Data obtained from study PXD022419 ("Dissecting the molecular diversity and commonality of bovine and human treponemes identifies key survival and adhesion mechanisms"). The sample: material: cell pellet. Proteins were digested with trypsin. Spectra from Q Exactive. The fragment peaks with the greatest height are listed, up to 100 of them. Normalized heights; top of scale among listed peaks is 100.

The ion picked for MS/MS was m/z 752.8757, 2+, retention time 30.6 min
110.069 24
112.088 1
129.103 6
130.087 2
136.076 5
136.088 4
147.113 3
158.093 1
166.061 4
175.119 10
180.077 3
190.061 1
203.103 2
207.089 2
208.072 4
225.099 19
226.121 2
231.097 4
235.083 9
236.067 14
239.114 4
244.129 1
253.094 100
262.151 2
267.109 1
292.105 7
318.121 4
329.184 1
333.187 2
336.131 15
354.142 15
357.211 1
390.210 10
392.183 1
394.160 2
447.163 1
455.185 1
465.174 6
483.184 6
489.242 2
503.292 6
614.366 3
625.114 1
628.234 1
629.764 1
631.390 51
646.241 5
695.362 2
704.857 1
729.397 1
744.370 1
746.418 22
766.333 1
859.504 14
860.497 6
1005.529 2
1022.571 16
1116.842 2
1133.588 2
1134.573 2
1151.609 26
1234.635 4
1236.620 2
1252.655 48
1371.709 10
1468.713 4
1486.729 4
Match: DHTEYIDKLGASR 0.99
Elemental formula: C64H101N19O23; Calculated mass: 1503.7318 Da; Matched intensity: 78%; Bonds covered: 12 of 12; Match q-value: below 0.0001; Source protein: Glutaconate CoA-transferase subunit A (HMPREF9195_01431, A0AA87NU66); Order not fixed by the main ion series: none
Fragment ions:
| m/z | ion |
|---|---|
| 253.094 | b2 |
| 631.390 | y6 |
| 1252.655 | y11 |
| 1151.609 | y10 |
| 746.418 | y7 |
| 225.099 | a2 |
| 1022.571 | y9 |
| 336.131 | b3-H2O |
| 354.142 | b3 |
| 859.504 | y8 |
| 390.210 | y4 |
| 175.119 | y1 |
| 1371.709 | y12-H2O |
| 235.083 | b2-H2O |
| 503.292 | y5 |
| 465.174 | b4-H2O |
| 483.184 | b4 |
| 136.076 | immonium Y |
| 231.097 | internal-TE |
| 239.114 | internal-HT |
| 1234.635 | y11-H2O |
| 614.366 | y6-NH3 |
| 1133.588 | y10-H2O |
| 394.160 | internal-TEY |
| 203.103 | internal-TE-CO |
| 695.362 | y12^2+ |
| 1134.573 | y10-NH3 |
| 262.151 | y2 |
| 333.187 | y3 |
| 244.129 | internal-DK |
| 392.183 | internal-YID |
| 628.234 | b5-H2O |
| 729.397 | y7-NH3 |
| 158.093 | y1-NH3 |
| 329.184 | internal-LGAS |
| 357.211 | internal-IDK |
| 112.088 | immonium R-NH3 |